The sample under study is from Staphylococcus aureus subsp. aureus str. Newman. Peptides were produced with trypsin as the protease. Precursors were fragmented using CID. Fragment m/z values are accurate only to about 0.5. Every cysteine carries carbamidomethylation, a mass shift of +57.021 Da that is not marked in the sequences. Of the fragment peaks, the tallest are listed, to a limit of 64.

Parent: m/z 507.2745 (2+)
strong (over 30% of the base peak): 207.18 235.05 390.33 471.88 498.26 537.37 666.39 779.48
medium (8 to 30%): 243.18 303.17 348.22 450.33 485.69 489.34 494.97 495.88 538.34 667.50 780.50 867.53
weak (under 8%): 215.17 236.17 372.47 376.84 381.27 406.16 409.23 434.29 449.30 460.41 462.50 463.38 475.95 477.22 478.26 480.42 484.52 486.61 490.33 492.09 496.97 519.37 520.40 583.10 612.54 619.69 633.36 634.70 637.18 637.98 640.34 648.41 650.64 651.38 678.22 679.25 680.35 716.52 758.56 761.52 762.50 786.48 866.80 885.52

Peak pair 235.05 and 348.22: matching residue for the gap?
Subtraction gives 113.17, which matches the residue mass of leucine or isoleucine (L/I) (113.08).

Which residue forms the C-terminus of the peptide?
K (lysine).

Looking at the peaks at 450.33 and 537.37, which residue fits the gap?
The interval measures 87.04 and matches serine (S), residue mass 87.03.

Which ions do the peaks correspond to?
303.17  y2+
450.33  y3+
537.37  y4+
666.39  y5+
779.48  y6+
390.33  y6++
471.88  y7++
235.05  b2+
348.22  b3+
477.22  b4+
867.53  b7+
519.37  y4-H2O+
648.41  y5-H2O+
761.52  y6-H2O+
762.50  y6-NH3+
207.18  a2+
449.30  a4+
498.26  parent-H2O++
478.26  b4+ 13C
538.34  y4+ 13C
667.50  y5+ 13C
780.50  y6+ 13C

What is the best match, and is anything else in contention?
AYLESFRK
Conf.: high, 99%
Could also be: none

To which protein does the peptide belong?
UPF0291 protein SAV1341 (SAV1341, P60074), residues 37 to 44.

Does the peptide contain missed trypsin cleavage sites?
Cleavage did not occur after R7; the total is 1.

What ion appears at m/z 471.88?
m/z 471.88 = y7++; the last 7 residues (YLESFRK), charge 2+.